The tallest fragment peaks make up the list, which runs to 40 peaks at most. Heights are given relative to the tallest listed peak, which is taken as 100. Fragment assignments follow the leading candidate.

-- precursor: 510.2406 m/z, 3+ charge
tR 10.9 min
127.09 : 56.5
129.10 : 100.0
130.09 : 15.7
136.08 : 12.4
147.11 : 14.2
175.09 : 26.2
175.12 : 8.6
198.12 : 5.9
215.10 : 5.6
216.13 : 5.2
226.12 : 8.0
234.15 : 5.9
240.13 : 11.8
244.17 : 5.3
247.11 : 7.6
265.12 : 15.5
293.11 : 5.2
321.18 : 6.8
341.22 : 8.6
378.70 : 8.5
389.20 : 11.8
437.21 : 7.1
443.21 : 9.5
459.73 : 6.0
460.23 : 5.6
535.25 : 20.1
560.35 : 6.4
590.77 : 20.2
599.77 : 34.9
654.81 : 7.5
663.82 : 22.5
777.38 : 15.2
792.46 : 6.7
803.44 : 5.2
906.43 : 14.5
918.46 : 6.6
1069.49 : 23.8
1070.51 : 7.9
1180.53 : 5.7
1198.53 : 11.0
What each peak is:
147.11  y1 +K
234.15  y2 +S
321.18  y3 +S
777.38  y8
389.20  y8²⁺
906.43  y9 +E
1069.49  y10 +Y
535.25  y10²⁺
1198.53  y11 +E
599.77  y11²⁺
663.82  y12²⁺ +K
460.23  b4
129.10  y1-H2O
130.09  y1-NH3
216.13  y2-H2O
1180.53  y11-H2O
590.77  y11-H2O²⁺
654.81  y12-H2O²⁺
175.09  a2
265.12  internal EY-CO
293.11  internal EY
136.08  imm. Y
Sequence: AMKEYEGGRGESSK [99%]
Modified residues: none
Calculated monoisotopic mass: 1527.6988 Da
Mass error: +0.8 ppm
Intensity explained: 69%
Cleavages seen: 8 of 13
Neutral mass: 1527.700 Da
Order not fixed by the main ion series: A1-M2, G7-E11

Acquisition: Organism(s): Homo sapiens. Conditions of this sample: clinical group: histologically normal; time: fetal; material: ovary; extract: basic reversed-phase peptide fractionation; method: basic reversed-phase fractionation, LTQ Orbitrap Elite; fraction: 06. Protease used: trypsin. Note that fragmentation was by HCD.